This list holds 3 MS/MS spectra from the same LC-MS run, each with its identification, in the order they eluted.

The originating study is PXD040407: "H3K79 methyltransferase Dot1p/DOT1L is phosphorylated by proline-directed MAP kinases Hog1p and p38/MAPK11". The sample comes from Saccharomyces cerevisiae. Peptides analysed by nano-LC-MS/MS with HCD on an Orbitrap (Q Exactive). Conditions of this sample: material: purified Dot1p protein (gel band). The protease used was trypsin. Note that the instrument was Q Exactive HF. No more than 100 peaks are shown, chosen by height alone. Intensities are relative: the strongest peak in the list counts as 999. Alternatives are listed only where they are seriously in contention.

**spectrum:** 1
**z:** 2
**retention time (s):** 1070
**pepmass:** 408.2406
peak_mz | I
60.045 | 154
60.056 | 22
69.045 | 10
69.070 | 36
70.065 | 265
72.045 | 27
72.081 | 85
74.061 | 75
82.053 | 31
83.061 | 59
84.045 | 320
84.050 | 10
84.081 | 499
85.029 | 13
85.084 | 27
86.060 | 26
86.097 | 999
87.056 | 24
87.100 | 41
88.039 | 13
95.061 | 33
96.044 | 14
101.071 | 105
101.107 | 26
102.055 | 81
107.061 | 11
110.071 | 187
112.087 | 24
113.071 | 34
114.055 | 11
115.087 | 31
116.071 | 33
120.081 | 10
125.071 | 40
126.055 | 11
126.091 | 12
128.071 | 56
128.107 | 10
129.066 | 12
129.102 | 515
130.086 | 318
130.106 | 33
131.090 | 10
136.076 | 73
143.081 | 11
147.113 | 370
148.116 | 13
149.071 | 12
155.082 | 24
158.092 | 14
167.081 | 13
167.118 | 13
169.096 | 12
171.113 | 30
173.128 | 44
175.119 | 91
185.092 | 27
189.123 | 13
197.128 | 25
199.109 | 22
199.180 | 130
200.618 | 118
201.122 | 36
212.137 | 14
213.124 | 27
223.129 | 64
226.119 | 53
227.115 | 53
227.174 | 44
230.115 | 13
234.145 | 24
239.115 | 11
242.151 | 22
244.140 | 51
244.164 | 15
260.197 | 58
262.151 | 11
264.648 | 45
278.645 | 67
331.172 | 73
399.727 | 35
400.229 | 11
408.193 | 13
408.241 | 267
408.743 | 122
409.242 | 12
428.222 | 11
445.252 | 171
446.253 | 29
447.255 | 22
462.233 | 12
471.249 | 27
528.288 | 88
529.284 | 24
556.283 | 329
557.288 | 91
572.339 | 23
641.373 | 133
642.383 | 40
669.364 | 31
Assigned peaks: 147.113 (y1), 260.197 (y2), 572.339 (y5), 244.140 (b2), 331.172 (b3), 428.222 (b4), 556.283 (b5), 278.645 (b5²⁺), 669.364 (b6), 129.102 (y1-H2O), 130.086 (y1-NH3), 227.115 (b2-NH3), 60.045 (a1), 400.229 (a4), 528.288 (a5), 641.373 (a6), 399.727 (parent-NH3²⁺), 408.241 (parent²⁺), 167.081 (internal SP-H2O), 185.092 (internal SP), 226.119 (internal PQ), 242.151 (internal QI), 70.065 (imm(P)), 84.045 (imm(Q-NH3)), 84.081 (imm(K-NH3)), 86.097 (imm(L/I)), 101.071 (imm(Q)), 101.107 (imm(K)), 112.087 (imm(R-NH3)), 85.084 (imm(K-NH3) iso1), 87.100 (imm(L/I) iso1), 130.106 (y1-H2O iso1), 131.090 (y1-NH3 iso1), 148.116 (y1 iso1), 408.743 (parent²⁺ iso1), 409.242 (parent²⁺ iso2), 557.288 (b5 iso1)
Putative peptide: SRSPQIK [fairly high]

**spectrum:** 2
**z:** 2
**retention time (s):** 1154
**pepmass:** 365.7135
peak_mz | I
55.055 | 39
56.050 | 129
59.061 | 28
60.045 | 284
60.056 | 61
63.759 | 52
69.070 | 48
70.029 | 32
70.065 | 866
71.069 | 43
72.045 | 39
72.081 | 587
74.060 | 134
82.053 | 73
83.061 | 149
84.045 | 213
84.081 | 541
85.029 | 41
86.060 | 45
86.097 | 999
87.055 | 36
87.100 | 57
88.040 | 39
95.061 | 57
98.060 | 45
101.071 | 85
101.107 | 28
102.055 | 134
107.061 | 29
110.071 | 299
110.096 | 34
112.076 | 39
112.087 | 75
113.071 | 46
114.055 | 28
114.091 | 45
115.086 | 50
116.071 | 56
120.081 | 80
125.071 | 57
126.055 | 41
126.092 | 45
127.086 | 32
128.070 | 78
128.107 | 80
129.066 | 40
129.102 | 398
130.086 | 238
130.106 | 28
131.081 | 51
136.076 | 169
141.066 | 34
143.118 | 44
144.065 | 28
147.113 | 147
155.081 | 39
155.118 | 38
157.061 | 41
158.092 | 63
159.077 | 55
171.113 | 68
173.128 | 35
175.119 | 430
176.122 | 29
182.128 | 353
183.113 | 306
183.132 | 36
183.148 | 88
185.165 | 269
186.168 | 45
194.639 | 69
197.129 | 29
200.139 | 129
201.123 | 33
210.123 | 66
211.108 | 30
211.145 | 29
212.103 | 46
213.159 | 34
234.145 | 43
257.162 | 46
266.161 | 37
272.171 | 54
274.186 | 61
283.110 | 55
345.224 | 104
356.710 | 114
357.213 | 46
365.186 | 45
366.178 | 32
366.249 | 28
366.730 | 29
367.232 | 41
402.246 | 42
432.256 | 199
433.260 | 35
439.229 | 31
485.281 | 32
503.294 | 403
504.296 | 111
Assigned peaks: 175.119 (y1), 274.186 (y2), 345.224 (y3), 432.256 (y4), 503.294 (y5), 158.092 (y1-NH3), 257.162 (y2-NH3), 485.281 (y5-H2O), 210.123 (b2-H2O), 211.108 (b2-NH3), 439.229 (b5-H2O), 101.071 (a1), 200.139 (a2), 356.710 (parent-H2O²⁺), 60.045 (imm(S)), 72.081 (imm(V)), 84.045 (imm(Q-NH3)), 112.087 (imm(R-NH3)), 176.122 (y1 iso1), 357.213 (parent-H2O²⁺ iso1), 433.260 (y4 iso1), 504.296 (y5 iso1)
Putative peptide: QVASAVR [high]

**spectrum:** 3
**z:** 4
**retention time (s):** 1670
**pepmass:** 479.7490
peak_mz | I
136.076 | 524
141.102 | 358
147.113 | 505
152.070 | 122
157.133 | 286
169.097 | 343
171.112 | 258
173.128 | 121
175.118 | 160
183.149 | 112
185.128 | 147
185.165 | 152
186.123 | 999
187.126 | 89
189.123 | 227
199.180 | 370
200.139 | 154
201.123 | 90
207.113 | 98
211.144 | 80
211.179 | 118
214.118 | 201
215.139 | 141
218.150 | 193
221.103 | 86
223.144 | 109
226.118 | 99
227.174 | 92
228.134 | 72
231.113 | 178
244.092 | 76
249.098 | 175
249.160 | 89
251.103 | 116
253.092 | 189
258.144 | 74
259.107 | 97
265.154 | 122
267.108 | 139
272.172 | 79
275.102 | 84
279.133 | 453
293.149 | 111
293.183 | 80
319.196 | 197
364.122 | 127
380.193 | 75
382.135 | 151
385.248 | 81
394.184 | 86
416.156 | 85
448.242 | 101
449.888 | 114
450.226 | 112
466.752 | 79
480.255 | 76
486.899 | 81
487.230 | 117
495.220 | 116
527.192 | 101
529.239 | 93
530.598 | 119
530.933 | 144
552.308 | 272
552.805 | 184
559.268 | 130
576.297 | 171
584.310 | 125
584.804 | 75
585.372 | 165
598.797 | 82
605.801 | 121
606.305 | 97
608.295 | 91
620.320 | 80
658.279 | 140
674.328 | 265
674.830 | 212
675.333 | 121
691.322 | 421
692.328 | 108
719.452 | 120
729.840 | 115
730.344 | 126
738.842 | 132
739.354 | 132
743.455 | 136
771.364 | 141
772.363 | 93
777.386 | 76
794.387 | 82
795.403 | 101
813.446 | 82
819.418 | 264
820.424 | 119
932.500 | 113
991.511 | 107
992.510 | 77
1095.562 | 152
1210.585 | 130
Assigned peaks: 147.113 (y1), 218.150 (y2), 319.196 (y3), 448.242 (y4), 576.297 (y5), 691.322 (y6), 819.418 (y7), 932.500 (y8), 466.752 (y8²⁺), 1095.562 (y9), 1210.585 (y10), 605.801 (y10²⁺), 674.328 (y11²⁺), 449.888 (y11³⁺), 738.842 (y12²⁺), 530.598 (y13³⁺), 214.118 (b2), 200.139 (y2-H2O), 201.123 (y2-NH3), 559.268 (y5-NH3), 729.840 (y12-H2O²⁺), 730.344 (y12-NH3²⁺), 552.308 (b5-NH3), 186.123 (a2), 364.122 (internal EHD-H2O), 380.193 (internal LEH), 382.135 (internal EHD), 416.156 (internal HDY), 495.220 (internal LEHD), 529.239 (internal HDYL), 136.076 (imm(Y)), 187.126 (a2 iso1), 450.226 (y11³⁺ iso1), 530.933 (y13³⁺ iso1), 606.305 (y10²⁺ iso1), 674.830 (y11²⁺ iso1), 675.333 (y11²⁺ iso2), 692.328 (y6 iso1), 820.424 (y7 iso1)
Putative peptide: NVLLEHDYLKDQETAK [high]